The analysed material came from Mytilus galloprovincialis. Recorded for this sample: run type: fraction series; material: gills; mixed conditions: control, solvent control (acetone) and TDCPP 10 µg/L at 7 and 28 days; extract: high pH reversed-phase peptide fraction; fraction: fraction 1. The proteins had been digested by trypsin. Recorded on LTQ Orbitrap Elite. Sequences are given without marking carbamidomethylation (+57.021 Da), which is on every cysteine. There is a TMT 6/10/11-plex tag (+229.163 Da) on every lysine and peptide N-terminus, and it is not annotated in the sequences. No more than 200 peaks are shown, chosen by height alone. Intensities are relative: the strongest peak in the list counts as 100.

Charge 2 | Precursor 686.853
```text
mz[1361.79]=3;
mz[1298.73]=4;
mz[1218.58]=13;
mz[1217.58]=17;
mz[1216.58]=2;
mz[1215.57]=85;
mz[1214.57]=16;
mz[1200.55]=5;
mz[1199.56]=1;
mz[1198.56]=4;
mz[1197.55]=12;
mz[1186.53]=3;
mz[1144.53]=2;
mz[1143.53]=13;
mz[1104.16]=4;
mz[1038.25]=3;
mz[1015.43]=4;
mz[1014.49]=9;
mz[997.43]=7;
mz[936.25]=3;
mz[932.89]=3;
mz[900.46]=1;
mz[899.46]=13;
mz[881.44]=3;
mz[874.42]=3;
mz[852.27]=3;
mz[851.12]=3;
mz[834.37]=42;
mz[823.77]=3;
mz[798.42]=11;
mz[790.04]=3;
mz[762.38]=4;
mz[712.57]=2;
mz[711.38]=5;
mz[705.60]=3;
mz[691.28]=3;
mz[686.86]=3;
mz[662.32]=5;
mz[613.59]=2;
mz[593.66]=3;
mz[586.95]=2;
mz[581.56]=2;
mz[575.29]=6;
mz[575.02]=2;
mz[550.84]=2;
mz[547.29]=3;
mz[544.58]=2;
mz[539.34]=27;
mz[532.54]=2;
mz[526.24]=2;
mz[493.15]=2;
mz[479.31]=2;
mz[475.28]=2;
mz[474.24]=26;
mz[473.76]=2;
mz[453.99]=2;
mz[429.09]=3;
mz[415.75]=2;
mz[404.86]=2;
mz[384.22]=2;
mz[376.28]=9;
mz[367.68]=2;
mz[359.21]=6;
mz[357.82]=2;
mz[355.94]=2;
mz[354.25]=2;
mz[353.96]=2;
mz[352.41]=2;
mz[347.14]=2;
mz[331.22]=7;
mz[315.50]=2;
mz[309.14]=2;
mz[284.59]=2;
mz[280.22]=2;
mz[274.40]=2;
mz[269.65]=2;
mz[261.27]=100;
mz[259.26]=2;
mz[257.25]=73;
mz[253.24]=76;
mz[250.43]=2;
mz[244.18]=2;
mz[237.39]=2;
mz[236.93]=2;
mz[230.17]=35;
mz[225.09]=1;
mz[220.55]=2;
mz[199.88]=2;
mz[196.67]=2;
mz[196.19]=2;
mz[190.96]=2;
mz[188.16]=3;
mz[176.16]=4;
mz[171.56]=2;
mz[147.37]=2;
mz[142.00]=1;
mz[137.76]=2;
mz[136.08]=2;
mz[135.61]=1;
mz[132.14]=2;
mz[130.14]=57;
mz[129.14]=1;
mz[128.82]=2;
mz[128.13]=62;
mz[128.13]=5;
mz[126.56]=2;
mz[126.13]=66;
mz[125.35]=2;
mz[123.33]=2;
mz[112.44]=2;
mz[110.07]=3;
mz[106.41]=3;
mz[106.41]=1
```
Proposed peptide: EDTSGDYK
Posterior probability: 0.99
Runners-up: -
PTMs: only the fixed ones
Formula: C53[13C]8H95N11[15N]2O22
Calculated monoisotopic mass: 1371.6924 Da
Bonds covered: 6 of 7
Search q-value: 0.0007
Protein match: Annexin (MGAL_10B077544, A0A8B6CAA6)
Location: 469-476
Measured neutral mass: 1371.691 Da
Stretches of unproven order: G5-D6
Fragment assignments: y1 = 376.28; y2 = 539.34; y4 = 711.38; y5 = 798.42; y6 = 899.46; y7 = 1014.49; b1 = 359.21; b2 = 474.24; b3 = 575.29; b4 = 662.32; b6 = 834.37; b7 = 997.43; y6-H2O = 881.44; a1 = 331.22; a3 = 547.29; Imm-Y = 136.08; tag ion = 230.17; reporter ion = 126.13; reporter ion = 128.13; reporter ion = 128.13; reporter ion = 129.14; reporter ion = 130.14; y6 M+1 = 900.46